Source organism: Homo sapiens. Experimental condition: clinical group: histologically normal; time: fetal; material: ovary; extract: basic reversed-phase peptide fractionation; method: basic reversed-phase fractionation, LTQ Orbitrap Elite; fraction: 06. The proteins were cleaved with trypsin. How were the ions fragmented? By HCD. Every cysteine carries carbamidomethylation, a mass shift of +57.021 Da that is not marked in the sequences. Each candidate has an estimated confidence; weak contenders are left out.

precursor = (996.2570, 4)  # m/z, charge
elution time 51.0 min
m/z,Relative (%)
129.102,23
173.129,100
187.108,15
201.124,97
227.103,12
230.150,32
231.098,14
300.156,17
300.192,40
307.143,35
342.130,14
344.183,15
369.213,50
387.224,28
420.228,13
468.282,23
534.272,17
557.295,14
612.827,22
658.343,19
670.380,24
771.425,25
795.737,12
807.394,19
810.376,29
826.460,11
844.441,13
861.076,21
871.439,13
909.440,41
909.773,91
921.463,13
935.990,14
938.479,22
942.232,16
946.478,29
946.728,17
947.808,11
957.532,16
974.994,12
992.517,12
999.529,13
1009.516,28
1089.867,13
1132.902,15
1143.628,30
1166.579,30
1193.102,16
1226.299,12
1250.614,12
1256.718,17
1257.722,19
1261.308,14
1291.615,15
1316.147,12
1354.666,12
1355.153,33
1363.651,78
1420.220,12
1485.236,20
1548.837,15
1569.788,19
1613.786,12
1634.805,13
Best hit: SLVSVTKEGLELPEDEEEKKKMEESKAKFENLCK (0.99)
PTMs: only the fixed ones | Mass error: +0.7 ppm | Matched intensity: 73% | Bond coverage: 19 of 33 | Species: Homo sapiens
Annotation: 307.143 -> y_2, 420.228 -> y_3, 534.272 -> y_4, 810.376 -> y_6, 938.479 -> y_7, 1009.516 -> y_8, 612.827 -> y_10++, 1613.786 -> y_13, 807.394 -> y_13++, 871.439 -> y_14++, 999.529 -> y_16++, 1193.102 -> y_19++, 795.737 -> y_19+++, 1250.614 -> y_20++, 1363.651 -> y_22++, 909.440 -> y_22+++, 1420.220 -> y_23++, 1569.788 -> y_26++, 1089.867 -> y_27+++, 1261.308 -> y_32+++, 201.124 -> b_2, 300.192 -> b_3, 387.224 -> b_4, 1143.628 -> b_11, 1256.718 -> b_12, 129.102 -> y_1-H2O, 921.463 -> y_7-NH3, 1354.666 -> y_22-H2O++, 1355.153 -> y_22-NH3++, 369.213 -> b_4-H2O, 468.282 -> b_5-H2O, 826.460 -> b_8-H2O, 173.129 -> a_2, 187.108 -> int(VS), 227.103 -> int(PE), 230.150 -> int(TK), 300.156 -> int(EGL), 342.130 -> int(PED), 909.773 -> y_22+++ M+1, 1257.722 -> b_12 M+1